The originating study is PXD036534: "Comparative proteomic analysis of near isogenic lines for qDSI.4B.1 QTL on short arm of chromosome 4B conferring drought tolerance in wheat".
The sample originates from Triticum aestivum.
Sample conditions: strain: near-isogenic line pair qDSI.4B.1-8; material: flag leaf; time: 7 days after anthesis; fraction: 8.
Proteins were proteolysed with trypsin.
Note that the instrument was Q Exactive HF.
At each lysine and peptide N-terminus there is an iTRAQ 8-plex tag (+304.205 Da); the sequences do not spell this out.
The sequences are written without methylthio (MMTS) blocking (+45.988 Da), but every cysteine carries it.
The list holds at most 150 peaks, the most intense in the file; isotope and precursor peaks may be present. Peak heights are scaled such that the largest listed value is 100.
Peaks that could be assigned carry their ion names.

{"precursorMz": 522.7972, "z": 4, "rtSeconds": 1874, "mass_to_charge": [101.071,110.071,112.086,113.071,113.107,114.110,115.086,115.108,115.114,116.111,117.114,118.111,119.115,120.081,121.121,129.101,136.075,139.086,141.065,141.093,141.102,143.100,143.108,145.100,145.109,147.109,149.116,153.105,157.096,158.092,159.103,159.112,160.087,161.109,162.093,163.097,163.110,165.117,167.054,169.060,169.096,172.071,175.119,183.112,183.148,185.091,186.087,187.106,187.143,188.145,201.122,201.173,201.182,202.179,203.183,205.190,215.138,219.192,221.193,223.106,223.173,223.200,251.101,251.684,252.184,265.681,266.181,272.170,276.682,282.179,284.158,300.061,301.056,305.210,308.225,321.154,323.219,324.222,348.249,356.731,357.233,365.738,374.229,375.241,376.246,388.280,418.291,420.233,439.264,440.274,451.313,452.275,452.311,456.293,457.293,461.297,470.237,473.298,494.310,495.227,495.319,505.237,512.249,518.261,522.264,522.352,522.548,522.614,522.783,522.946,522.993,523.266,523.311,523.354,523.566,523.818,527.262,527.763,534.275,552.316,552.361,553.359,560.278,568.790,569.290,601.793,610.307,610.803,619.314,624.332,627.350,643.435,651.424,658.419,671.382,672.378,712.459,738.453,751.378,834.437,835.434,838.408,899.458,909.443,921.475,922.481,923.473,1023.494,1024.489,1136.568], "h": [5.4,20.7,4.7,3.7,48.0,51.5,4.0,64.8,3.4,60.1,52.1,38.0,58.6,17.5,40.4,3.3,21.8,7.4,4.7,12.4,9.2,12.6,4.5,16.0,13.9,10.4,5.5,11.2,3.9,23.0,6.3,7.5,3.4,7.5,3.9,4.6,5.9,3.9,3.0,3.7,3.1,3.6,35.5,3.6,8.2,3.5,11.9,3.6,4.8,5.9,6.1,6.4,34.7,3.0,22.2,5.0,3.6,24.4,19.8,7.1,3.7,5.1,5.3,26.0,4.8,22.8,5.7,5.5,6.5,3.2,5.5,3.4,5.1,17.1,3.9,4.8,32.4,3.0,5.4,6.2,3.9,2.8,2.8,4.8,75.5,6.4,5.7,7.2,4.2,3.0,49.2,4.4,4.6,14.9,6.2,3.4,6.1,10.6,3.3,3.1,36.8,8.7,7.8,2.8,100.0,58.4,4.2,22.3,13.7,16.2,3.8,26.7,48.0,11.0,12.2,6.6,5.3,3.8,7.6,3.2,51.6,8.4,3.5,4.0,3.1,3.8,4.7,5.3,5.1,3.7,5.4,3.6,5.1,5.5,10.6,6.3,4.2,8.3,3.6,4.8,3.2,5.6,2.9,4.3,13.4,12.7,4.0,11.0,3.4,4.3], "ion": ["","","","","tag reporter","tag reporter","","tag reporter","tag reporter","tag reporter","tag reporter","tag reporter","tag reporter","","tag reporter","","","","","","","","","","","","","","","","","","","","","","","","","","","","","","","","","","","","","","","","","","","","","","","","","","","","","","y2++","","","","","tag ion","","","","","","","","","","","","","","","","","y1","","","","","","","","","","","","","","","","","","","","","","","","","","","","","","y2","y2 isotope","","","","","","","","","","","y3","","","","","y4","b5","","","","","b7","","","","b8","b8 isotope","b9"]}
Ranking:
1) NASSSTGNITLSVTK: probable
Modifications: only the fixed ones
Formula: C74[13C]14H154N24[15N]2O31
Calculated monoisotopic mass: 2087.1684 Da
Precursor mass error: -4.1 ppm
Matched intensity: 31%
Bonds covered: 8 of 14
Observed mass: 2087.160 Da
Order taken from the database: N1-S5, T6-G7, T10-L11